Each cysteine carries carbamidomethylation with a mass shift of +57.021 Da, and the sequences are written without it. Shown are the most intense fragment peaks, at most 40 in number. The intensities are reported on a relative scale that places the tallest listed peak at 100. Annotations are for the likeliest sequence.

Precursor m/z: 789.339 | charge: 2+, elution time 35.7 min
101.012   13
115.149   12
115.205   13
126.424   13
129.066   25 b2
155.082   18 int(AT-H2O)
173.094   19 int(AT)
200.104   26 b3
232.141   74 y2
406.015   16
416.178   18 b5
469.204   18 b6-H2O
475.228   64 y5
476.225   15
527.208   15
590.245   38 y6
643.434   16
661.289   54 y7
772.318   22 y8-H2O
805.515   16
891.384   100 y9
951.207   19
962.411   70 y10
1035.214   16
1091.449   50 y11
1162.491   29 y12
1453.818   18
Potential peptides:
- GAATDAEATEADGADGR	0.99
Mods: none
Matched intensity: 77%
Bonds covered: 10 of 16
Protein: Protein adenylyltransferase SelO, mitochondrial (SELENOO, Q9BVL4)
Protein's organism: Homo sapiens
Order taken from the database: G1-A2, T4-D5, T9-E10, G13-D15, G16-R17

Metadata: The sample derives from Homo sapiens. Recorded for this sample: method: Q Exactive, LC-MS/MS. Precursors were fragmented using HCD.